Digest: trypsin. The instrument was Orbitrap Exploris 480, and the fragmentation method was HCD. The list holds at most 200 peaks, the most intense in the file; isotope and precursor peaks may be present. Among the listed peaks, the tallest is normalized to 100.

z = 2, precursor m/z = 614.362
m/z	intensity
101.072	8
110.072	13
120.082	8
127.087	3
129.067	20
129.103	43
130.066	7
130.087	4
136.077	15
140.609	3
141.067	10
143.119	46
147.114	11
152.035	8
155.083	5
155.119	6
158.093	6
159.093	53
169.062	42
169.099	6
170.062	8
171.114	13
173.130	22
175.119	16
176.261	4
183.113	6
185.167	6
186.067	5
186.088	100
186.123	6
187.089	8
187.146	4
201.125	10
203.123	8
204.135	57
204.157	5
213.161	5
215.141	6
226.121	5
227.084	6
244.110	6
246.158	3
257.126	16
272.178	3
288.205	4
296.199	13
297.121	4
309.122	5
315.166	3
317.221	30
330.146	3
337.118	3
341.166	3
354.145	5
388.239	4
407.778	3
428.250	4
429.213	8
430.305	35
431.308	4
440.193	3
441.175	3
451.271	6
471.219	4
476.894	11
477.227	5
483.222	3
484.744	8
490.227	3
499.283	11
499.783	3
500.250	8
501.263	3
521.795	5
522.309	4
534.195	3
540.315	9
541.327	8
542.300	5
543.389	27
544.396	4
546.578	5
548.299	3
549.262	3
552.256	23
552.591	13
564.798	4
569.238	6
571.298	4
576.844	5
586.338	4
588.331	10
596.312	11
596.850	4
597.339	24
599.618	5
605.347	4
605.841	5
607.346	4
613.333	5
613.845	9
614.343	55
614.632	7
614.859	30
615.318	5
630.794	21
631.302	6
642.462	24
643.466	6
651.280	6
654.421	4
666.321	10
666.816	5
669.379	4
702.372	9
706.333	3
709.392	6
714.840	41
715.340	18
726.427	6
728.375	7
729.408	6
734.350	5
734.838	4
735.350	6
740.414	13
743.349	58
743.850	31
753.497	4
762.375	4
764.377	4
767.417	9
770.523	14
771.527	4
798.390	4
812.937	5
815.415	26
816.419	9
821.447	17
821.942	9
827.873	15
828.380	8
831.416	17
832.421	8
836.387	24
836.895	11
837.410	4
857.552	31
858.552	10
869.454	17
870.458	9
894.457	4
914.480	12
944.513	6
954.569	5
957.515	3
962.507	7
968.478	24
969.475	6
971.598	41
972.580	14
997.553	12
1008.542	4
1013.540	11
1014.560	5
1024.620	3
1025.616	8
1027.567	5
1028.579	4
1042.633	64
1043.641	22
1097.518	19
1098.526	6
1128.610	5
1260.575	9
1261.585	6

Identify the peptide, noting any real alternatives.
GQANSQVILLGK
Match confidence: 99%

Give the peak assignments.
186.088 = b2, 1042.633 = y10, 204.135 = y2, 129.103 = y1-H2O, 169.062 = b2-NH3, 971.598 = y9, 430.305 = y4, 857.552 = y8, 317.221 = y3, 543.389 = y5, 642.462 = y6, 1043.641 = y10 M+1, 257.126 = b3, 770.523 = y7, 147.114 = y1, 858.552 = y8 M+1, 1025.616 = y10-NH3, 187.089 = b2 M+1, 101.072 = imm(Q), 429.213 = internal-NSQV, 186.123 = y2-H2O, 569.238 = b6-NH3, 158.093 = a2, 643.466 = y6 M+1, 605.841 = prec-NH3^2+, 354.145 = b4-NH3, 576.844 = y11-H2O^2+, 954.569 = y9-NH3, 544.396 = y5 M+1, 753.497 = y7-NH3, 130.087 = y1-NH3, 431.308 = y4 M+1, 771.527 = y7 M+1, 1024.620 = y10-H2O, 441.175 = b5-NH3, 330.146 = internal-NSQ, 315.166 = internal-SQV, 440.193 = b5-H2O

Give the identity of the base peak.
m/z 186.088 is b2: the first 2 residues (GQ), charge 1+.

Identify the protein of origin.
Cobyric acid synthase (cobQ, A0A8S0W8L8), residues 295 to 306.

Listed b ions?
b2 and b3.